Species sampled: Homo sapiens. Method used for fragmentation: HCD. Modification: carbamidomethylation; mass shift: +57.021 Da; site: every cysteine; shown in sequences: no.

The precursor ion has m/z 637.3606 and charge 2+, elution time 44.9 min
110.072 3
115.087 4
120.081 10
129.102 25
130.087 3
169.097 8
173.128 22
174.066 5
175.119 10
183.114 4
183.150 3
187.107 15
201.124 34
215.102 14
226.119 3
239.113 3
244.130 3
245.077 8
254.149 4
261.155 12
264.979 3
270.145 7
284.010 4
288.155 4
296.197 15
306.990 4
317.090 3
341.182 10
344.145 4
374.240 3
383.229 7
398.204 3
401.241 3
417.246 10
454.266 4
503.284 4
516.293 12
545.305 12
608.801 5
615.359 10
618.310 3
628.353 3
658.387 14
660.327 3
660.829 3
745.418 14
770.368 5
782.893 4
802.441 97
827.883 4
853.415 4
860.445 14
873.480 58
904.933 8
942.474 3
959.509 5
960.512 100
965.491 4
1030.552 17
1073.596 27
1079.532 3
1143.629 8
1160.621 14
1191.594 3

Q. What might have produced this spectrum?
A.
  LSLSAGSLQLER: 99%

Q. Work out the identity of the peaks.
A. 175.119 -> y(1) | 417.246 -> y(3) | 545.305 -> y(4) | 658.387 -> y(5) | 745.418 -> y(6) | 802.441 -> y(7) | 873.480 -> y(8) | 960.512 -> y(9) | 1073.596 -> y(10) | 1160.621 -> y(11) | 201.124 -> b(2) | 401.241 -> b(4) | 183.114 -> b(2)-H2O | 296.197 -> b(3)-H2O | 383.229 -> b(4)-H2O | 454.266 -> b(5)-H2O | 173.128 -> a(2) | 628.353 -> p-H2O++ | 270.145 -> internal-SLS-H2O | 288.155 -> internal-SLS

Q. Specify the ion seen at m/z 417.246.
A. What appears at m/z 417.246 is y(3), namely the last 3 residues (LER), charge 1+.

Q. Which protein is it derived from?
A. Mitochondrial calcium uniporter regulator 1 (MCUR1, Q96AQ8), residues 140 to 151.

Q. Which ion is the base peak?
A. m/z 960.512 is assigned as y(9), that is, the last 9 residues (SAGSLQLER), charge 1+.